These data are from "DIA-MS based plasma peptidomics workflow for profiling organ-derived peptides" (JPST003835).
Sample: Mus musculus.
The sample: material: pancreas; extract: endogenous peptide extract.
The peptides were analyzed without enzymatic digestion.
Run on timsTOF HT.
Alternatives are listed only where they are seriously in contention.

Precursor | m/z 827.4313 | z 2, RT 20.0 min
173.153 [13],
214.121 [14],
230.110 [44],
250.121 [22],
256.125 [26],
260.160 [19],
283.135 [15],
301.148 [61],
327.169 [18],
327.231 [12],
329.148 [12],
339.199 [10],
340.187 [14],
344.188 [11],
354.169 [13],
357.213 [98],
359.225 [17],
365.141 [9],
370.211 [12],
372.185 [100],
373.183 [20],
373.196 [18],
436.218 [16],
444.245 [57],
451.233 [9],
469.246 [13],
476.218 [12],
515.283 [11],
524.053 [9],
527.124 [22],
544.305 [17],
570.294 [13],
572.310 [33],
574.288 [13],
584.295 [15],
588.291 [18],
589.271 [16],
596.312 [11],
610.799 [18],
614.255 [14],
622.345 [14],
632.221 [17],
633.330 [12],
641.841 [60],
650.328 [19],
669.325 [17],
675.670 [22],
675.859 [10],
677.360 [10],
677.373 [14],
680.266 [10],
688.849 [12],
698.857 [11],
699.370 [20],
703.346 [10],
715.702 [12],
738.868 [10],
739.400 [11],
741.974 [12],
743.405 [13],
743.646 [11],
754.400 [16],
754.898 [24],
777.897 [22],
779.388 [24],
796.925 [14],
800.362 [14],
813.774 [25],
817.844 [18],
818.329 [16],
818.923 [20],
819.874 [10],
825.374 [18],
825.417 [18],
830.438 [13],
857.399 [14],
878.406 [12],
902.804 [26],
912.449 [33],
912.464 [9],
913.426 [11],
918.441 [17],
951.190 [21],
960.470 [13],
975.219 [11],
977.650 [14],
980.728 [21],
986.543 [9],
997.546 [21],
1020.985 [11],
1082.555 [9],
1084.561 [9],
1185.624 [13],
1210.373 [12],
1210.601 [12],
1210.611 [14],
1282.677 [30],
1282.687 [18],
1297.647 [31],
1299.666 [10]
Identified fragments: 260.160 is y2, 357.213 is y3, 444.245 is y4, 515.283 is y5, 572.310 is y6, 1185.624 is y12, 1282.677 is y13, 641.841 is y13²⁺, 677.360 is y14²⁺, 230.110 is b3, 301.148 is b4, 372.185 is b5, 469.246 is b6, 669.325 is b8, 825.417 is b9, 912.449 is b10, 1082.555 is b12, 570.294 is b13²⁺, 1210.611 is b14, 1297.647 is b15, 754.400 is b17²⁺, 340.187 is y3-NH3, 633.330 is y13-NH3²⁺, 739.400 is y16-H2O²⁺, 283.135 is b4-H2O, 451.233 is b6-H2O, 688.849 is b16-H2O²⁺, 818.923 is prec-NH3²⁺, 214.121 is int. AAA, 754.898 is b17²⁺ isotope
Interpretation: ASAAAPEARSGLGASPLQ, probability 99%
Calculated mass: 1652.8482 Da
Mass error: -0.1 ppm
Intensity explained: 44%
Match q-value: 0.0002
Protein match: AMP deaminase 2 (Ampd2, Q9DBT5)
Position in protein: 24-41